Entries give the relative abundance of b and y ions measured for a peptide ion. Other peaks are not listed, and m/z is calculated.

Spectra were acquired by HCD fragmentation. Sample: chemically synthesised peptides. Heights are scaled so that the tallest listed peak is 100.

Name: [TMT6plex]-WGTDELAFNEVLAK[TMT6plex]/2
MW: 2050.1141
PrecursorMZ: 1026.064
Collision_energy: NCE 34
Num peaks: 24
376.276 83 y1+
416.250 51 b1+
447.313 74 y2+
473.271 15 b2+
560.397 70 y3+
574.319 14 b3+
659.465 31 y4+
689.346 100 b4+
788.508 15 y5+
818.388 50 b5+
902.551 38 y6+
931.472 54 b6+
1002.509 66 b7+
1049.619 41 y7+
1120.656 31 y8+
1149.578 25 b8+
1233.740 16 y9+
1263.621 19 b9+
1362.783 32 y10+
1392.663 28 b10+
1491.732 27 b11+
1604.816 17 b12+
1635.879 20 y13+
1675.853 10 b13+

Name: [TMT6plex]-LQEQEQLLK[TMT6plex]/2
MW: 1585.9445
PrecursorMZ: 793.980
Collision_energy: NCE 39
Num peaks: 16
343.254 72 b1+
376.276 100 y1+
471.313 49 b2+
489.360 52 y2+
600.355 47 b3+
602.444 32 y3+
728.414 35 b4+
730.502 25 y4+
857.457 45 b5+
859.545 21 y5+
985.515 59 b6+
987.604 18 y6+
1098.599 42 b7+
1116.646 13 y7+
1211.683 24 b8+
1244.705 16 y8+

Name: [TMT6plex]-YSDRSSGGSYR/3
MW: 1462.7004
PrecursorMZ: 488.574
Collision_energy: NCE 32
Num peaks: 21
175.119 41 y1+
338.182 4 y2+
376.200 31 b4++
393.234 12 b1+
419.716 3 b5++
425.214 6 y3+
435.215 100 y8++
463.232 3 b6++
480.266 17 b2+
482.236 24 y4+
491.743 5 b7++
492.728 6 y9++
520.254 14 b8++
536.244 20 y10++
539.257 54 y5+
563.770 61 b9++
595.292 76 b3+
626.289 45 y6+
645.302 53 b10++
713.321 59 y7+
1126.533 3 b9+

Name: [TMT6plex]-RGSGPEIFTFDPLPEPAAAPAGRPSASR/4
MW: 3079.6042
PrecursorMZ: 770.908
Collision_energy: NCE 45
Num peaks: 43
175.119 24 y1+
262.151 2 y2+
294.177 4 b4++
333.188 2 y3+
337.191 2 y6++
342.703 9 b5++
386.271 7 b1+
407.224 100 b6++
420.220 2 y4+
463.766 24 b7++
517.273 21 y5+
520.783 10 y11++
530.325 2 b3+
537.301 15 b8++
556.302 12 y12++
587.346 6 b4+
587.825 9 b9++
604.828 59 y13++
661.359 3 b10++
669.350 5 y14++
673.374 1 y6+
684.399 4 b5+
717.876 25 y15++
718.872 22 b11++
730.395 2 y7+
767.399 3 b12++
774.418 3 y16++
801.433 1 y8+
813.442 53 b6+
822.944 6 y17++
823.941 2 b13++
926.526 11 b7+
969.522 3 y10+
1040.560 2 y11+
1056.552 3 b18++
1073.594 4 b8+
1111.597 2 y12+
1174.642 4 b9+
1208.649 5 y13+
1321.710 2 b10+
1374.719 2 b25++
1434.745 2 y15+
1436.737 9 b11+

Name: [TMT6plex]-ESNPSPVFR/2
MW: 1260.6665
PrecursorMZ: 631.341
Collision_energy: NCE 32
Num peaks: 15
175.119 76 y1+
322.187 9 y2+
359.213 48 b1+
446.245 26 b2+
518.309 17 y4+
560.288 100 b3+
605.341 7 y5+
657.341 9 b4+
702.393 61 y6+
744.373 91 b5+
816.436 20 y7+
841.425 3 b6+
903.468 63 y8+
940.494 48 b7+
1087.562 33 b8+

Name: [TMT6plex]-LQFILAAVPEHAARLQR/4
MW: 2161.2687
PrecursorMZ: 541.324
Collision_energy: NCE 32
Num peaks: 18
175.119 4 y1+
343.254 2 b1+
359.869 9 y9+++
392.891 2 y10+++
426.252 10 y7++
471.313 26 b2+
490.773 2 y8++
539.299 100 y9++
588.833 19 y10++
618.381 63 b3+
624.352 56 y11++
659.871 77 y12++
716.413 72 y13++
731.465 36 b4+
772.955 3 y14++
844.549 8 b5+
915.586 3 b6+
986.624 4 b7+

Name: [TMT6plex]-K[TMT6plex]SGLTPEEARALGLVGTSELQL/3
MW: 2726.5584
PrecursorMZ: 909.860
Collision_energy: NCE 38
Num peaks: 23
132.102 10 y1+
260.160 15 y2+
366.244 7 b3++
373.245 5 y3+
422.786 18 b4++
473.310 27 b5++
586.358 6 b7++
587.428 13 b1+
650.879 8 b8++
714.414 9 y14++
731.482 5 b3+
764.448 14 b10++
844.566 7 b4+
856.509 11 b12++
885.020 19 b13++
941.562 35 b14++
945.613 14 b5+
991.096 23 b15++
1019.607 18 b16++
1070.130 10 b17++
1113.646 24 b18++
1178.168 100 b19++
1234.710 10 b20++

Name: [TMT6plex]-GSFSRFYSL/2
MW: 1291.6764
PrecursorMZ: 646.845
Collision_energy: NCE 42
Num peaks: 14
132.102 33 y1+
219.134 54 y2+
287.192 23 b1+
374.224 36 b2+
382.716 82 b5++
456.250 13 b6++
521.292 100 b3+
537.782 15 b7++
581.298 26 b8++
608.324 59 b4+
685.367 8 y5+
772.399 8 y6+
919.467 8 y7+
1006.499 10 y8+

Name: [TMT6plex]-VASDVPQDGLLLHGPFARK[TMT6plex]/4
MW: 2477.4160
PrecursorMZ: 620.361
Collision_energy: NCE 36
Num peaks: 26
329.239 6 b1+
347.877 3 y7+++
376.276 7 y1+
400.276 4 b2+
424.271 2 y5++
452.782 11 y6++
479.968 1 y11+++
487.308 3 b3+
521.311 24 y7++
577.853 22 y8++
593.347 9 y14+++
602.335 100 b4+
634.395 21 y9++
690.938 5 y10++
701.403 57 b5+
719.448 21 y11++
776.962 27 y12++
840.991 8 y13++
847.535 3 y5+
889.517 8 y14++
904.557 8 y6+
926.514 1 b7+
1041.615 5 y7+
1098.563 3 b9+
1154.700 2 y8+
1211.647 1 b10+

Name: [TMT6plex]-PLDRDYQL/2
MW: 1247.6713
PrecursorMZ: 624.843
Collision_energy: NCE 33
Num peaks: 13
132.102 8 y1+
260.160 5 y2+
356.221 8 b4++
413.735 76 b5++
423.224 3 y3+
440.307 11 b2+
495.266 32 b6++
555.334 38 b3+
559.296 100 b7++
694.352 30 y5+
922.463 5 y7+
989.525 8 b6+
1117.584 3 b7+

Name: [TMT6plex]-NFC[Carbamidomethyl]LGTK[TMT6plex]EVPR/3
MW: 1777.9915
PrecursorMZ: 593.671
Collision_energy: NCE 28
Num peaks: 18
175.119 20 y1+
272.172 24 y2+
344.213 16 b1+
371.240 56 y3+
429.274 3 y5++
479.798 3 y6++
491.282 9 b2+
500.283 5 y4+
508.309 15 y7++
564.851 8 y8++
640.365 18 b7++
644.866 14 y9++
651.312 13 b3+
704.887 100 b8++
718.400 22 y10++
754.421 58 b9++
764.396 5 b4+
802.947 16 b10++